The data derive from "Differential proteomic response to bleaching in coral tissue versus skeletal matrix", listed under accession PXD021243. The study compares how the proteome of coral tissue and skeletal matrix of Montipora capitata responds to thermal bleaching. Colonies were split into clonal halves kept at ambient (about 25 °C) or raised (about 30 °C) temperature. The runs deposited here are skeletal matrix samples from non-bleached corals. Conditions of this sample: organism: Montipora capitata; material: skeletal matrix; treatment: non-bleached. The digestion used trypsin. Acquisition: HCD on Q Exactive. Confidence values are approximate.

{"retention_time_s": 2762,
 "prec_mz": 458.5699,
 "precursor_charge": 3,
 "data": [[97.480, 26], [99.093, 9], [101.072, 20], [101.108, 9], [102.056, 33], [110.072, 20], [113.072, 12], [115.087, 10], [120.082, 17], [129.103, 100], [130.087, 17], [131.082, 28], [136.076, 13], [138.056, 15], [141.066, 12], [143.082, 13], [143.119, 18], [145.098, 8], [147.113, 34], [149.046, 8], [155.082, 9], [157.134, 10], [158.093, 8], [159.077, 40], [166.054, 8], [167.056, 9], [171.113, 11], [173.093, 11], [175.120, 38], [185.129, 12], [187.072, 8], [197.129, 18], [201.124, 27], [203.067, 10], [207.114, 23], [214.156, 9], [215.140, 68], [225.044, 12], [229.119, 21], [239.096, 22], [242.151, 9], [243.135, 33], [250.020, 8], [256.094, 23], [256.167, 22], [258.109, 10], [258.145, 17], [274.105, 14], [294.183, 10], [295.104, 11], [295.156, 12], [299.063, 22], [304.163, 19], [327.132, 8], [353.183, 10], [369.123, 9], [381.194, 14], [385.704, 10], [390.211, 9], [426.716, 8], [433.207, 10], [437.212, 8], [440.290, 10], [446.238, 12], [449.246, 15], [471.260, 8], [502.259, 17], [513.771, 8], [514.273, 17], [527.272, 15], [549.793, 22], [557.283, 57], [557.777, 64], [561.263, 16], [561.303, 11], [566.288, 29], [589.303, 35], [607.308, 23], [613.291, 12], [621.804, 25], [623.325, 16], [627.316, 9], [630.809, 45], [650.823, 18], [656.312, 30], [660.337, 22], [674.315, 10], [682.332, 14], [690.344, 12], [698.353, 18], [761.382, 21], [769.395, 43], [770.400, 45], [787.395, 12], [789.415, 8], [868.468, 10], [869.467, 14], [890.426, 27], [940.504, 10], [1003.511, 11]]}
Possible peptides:
1. LEQLEAEKEER: confident, 99%
Modified residues: none
Monoisotopic mass: 1372.6834 Da
Precursor error: +3.2 ppm
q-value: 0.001
Residues whose order the peaks leave open: none
Peaks accounted for: imm Q at 101.072 | imm K at 101.108 | imm E at 102.056 | y1-NH3 at 158.093 | y1 at 175.120 | a2 at 215.140 | b2 at 243.135 | y2 at 304.163 | b3-H2O at 353.183 | y6 2+ at 381.194 | y3 at 433.207 | y8 2+ at 502.259 | y9-H2O 2+ at 557.283 | y9-NH3 2+ at 557.777 | y4 at 561.303 | y9 2+ at 566.288 | y10-H2O 2+ at 621.804 | y10 2+ at 630.809 | y5 at 690.344 | y6 at 761.382 | y7 at 890.426 | y8 at 1003.511